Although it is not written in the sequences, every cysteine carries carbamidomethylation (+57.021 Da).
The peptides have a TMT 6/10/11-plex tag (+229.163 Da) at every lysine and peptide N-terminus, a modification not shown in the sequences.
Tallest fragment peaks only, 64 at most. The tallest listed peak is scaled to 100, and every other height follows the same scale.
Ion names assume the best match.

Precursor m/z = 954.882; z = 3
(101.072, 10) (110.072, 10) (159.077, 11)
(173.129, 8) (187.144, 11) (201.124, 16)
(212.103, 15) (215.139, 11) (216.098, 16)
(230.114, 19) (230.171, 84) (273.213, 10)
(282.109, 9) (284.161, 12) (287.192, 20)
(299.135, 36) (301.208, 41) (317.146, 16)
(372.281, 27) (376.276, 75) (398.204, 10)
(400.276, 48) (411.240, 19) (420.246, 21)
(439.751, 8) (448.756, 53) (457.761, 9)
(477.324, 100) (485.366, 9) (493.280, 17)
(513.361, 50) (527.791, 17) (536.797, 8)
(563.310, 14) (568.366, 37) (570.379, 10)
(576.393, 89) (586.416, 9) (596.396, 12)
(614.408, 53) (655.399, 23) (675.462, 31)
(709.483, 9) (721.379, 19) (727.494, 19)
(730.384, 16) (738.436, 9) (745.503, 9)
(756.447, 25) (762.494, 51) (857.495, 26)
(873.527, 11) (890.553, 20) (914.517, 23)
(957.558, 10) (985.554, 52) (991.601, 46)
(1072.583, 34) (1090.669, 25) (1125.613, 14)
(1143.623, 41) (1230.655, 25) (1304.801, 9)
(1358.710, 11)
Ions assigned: y1+ = 376.276 | y2+ = 477.324 | y3+ = 576.393 | y4+ = 675.462 | y5+ = 762.494 | y6+ = 890.553 | y7+ = 991.601 | y8+ = 1090.669 | y10+ = 1304.801 | b1+ = 301.208 | b4+ = 568.366 | b5+ = 655.399 | b6+ = 756.447 | b7+ = 857.495 | b8+ = 914.517 | b9+ = 985.554 | b10+ = 1072.583 | b11+ = 1143.623 | b12+ = 1230.655 | b13+ = 1358.710 | y6-NH3+ = 873.527 | b6-H2O+ = 738.436 | b11-H2O+ = 1125.613 | a1+ = 273.213 | a9+ = 957.558 | int TG = 159.077 | int LS-CO = 173.129 | int TL-CO = 187.144 | int LS = 201.124 | int QT-H2O = 212.103 | int TL = 215.139 | int SQ = 216.098 | int QT = 230.114 | int SQT-H2O = 299.135 | int SQT = 317.146 | immonium Q = 101.072 | whole tag = 230.171
Best candidate: APGLSTTGASASQTVTLVTQSVVTK
Assignment confidence: 0.99
Other possibilities: none found
Modified residues: only the fixed ones
Protein's organism: Mus musculus
Measured neutral mass: 2861.624 Da

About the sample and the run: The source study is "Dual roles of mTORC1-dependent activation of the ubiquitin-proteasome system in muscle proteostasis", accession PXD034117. Sample source (organism): Mus musculus. Sample details: material: skeletal muscle. Peptides were generated by digestion with trypsin. The mass spectrometer used for acquisition was Q Exactive HF.